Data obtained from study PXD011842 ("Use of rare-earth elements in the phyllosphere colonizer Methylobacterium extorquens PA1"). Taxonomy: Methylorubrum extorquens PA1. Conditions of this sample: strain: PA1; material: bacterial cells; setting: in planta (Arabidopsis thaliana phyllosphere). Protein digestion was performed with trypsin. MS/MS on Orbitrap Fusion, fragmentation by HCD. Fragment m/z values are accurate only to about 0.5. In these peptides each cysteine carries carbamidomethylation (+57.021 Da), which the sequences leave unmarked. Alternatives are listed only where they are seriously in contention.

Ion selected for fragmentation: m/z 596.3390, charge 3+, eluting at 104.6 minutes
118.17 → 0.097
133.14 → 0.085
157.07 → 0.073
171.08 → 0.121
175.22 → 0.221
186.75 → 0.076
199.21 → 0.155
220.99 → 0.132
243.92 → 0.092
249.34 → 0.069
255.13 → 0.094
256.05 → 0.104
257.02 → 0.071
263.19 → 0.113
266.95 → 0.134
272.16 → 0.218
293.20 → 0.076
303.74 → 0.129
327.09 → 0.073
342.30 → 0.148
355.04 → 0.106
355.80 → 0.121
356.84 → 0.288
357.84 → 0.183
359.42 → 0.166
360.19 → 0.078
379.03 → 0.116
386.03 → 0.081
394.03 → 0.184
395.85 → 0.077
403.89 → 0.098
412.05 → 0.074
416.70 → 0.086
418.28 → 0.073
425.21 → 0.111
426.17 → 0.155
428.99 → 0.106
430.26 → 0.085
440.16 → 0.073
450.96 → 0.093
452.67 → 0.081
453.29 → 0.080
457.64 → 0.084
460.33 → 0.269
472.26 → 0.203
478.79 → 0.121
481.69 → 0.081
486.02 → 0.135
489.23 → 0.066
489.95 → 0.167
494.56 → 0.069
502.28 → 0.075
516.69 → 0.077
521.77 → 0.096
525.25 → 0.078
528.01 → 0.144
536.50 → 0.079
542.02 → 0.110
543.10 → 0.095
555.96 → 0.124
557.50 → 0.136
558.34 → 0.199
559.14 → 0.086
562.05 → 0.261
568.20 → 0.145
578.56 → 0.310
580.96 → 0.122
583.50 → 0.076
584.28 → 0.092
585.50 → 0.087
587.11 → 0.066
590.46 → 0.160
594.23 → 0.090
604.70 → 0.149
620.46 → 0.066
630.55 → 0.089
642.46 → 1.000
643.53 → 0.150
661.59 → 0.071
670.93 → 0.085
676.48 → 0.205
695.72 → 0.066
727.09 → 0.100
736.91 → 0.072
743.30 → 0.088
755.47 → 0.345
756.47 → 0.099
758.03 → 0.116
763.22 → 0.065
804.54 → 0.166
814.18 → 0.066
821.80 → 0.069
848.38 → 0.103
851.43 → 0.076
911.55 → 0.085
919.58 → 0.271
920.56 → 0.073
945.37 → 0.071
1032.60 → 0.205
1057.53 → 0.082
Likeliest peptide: AGRFMLQDLLGLLSPR
Match probability: 99%
Also possible: none
Mods: none
Molecular formula: C80H135N23O21S
Calculated monoisotopic mass: 1785.9924 Da
Intensity explained: 29%
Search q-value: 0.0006
Residues whose order the peaks leave open: A1-L6, G11-L12
Explained peaks: 175.22: y1, 272.16: y2, 342.30: y3-NH3, 359.42: y3, 460.33: b8 2+, 472.26: y4, 642.46: y6, 643.53: y6 isotope, 676.48: b6, 755.47: y7, 756.47: y7 isotope, 804.54: b7, 919.58: b8, 920.56: b8 isotope, 1032.60: b9